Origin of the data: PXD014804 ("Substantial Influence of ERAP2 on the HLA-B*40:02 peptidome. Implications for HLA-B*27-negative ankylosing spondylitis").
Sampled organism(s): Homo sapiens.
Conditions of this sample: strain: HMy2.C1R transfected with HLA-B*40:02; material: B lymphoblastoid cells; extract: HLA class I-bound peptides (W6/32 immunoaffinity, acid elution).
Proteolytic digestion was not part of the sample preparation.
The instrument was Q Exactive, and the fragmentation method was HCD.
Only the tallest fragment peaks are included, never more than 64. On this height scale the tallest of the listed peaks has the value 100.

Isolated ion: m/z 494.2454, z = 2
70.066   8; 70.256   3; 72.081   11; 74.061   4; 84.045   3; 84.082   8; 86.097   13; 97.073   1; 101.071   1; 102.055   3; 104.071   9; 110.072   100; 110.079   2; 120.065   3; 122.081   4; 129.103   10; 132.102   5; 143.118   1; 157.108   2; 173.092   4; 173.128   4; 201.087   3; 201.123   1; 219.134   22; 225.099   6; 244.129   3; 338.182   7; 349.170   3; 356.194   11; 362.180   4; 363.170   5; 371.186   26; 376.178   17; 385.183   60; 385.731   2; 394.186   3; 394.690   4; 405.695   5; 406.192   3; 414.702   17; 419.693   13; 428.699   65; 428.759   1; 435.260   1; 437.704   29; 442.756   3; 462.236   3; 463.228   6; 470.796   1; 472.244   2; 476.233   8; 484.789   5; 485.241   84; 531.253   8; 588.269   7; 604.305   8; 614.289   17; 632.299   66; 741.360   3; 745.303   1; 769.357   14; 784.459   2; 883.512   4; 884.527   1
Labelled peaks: 74.061 imm T, 84.045 imm E-H2O, 86.097 imm L/I, 102.055 imm E, 110.072 imm H, 132.102 y1, 173.092 internal AT, 201.123 y2-H2O, 219.134 y2, 225.099 internal HS, 338.182 y3-H2O, 356.194 y3, 376.178 b7-H2O²⁺, 385.183 b7²⁺, 419.693 b8-H2O²⁺, 428.699 b8²⁺, 485.241 prec-H2O²⁺, 531.253 b5, 604.305 a6, 614.289 b6-H2O, 632.299 b6, 741.360 a7, 769.357 b7
Best match: RESSATHSL
Probability correct: 95%
PTMs: none
Elemental formula: C39H66N14O16
Calculated mass: 986.4781 Da
Explained intensity: 71%
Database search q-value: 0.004
Protein match: Little elongation complex subunit 1 (ICE1, Q9Y2F5)
Position in protein: 450-458
Neutral mass: 986.476 Da